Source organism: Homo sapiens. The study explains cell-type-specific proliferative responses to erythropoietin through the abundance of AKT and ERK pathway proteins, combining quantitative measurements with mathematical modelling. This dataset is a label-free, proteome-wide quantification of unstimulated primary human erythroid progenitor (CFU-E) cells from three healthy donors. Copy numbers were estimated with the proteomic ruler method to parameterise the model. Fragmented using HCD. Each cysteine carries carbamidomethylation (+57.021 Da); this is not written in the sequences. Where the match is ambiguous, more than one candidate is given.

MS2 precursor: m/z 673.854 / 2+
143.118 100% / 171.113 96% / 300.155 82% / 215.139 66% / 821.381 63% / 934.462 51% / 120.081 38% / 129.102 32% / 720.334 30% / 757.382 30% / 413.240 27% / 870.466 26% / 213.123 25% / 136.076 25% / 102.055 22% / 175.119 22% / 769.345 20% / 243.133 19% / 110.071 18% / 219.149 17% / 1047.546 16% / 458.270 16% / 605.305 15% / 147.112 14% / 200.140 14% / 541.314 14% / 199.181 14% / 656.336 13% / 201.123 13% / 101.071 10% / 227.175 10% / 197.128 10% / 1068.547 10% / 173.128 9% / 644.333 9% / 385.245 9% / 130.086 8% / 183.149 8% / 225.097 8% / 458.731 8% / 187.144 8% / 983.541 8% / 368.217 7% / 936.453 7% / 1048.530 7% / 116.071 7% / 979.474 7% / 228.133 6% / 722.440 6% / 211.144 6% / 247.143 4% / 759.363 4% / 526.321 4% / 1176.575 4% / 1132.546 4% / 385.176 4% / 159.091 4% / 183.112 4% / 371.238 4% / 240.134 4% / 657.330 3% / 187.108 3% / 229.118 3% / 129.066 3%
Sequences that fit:
1. GIEILTDM(+15.99)SRPV | 99%
Mods: oxidation on M8
Formula: C57H99N15O20S
Monoisotopic mass: 1345.6912 Da
Source protein: T-complex protein 1 subunit delta (CCT4, P50991)
Location: 144-155
Precursor neutral mass: 1345.693 Da
Order taken from the database: G1-I2, P11-V12
What each peak is:
a2	143.118
b2	171.113
b3	300.155
y2	215.139
y7	821.381
y8	934.462
y6	720.334
y7-CH4SO	757.382
b4	413.240
y8-CH4SO	870.466
immonium E	102.055
internal IE	243.133
y9	1047.546
y4	458.270
y5	605.305
internal IL-CO	199.181
y6-CH4SO	656.336
internal IL	227.175
y2-H2O	197.128
a4	385.245
y8-H2O²⁺	458.731
y9-CH4SO	983.541
b5	526.321
y10	1176.575
b10	1132.546
y3	371.238